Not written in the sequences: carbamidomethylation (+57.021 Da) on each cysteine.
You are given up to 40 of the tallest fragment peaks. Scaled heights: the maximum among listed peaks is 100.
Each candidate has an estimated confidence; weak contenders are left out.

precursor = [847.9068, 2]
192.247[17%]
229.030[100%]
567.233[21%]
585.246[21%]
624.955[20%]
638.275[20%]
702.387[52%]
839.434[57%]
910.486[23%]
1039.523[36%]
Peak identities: 702.39: y6 | 839.43: y7 +H | 910.49: y8 +A | 1039.52: y9 +E | 585.25: b6 | 567.23: b6-H2O | 638.28: b7-H2O
Interpretation: (pyro)-QLSADSAEAHSLNVNR (probable)
Error: -1.7 ppm
Backbone bonds with an ion: 5 of 15
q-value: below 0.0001
Order taken from the database: Q1-S6, S11-R16

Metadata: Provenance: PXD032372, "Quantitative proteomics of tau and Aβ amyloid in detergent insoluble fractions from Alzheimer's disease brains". The sample was sourced from Homo sapiens. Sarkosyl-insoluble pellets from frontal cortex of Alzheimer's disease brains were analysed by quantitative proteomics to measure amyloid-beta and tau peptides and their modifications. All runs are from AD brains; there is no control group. Protein cleavage by trypsin. Fragmentation by HCD; spectra measured on Orbitrap Eclipse.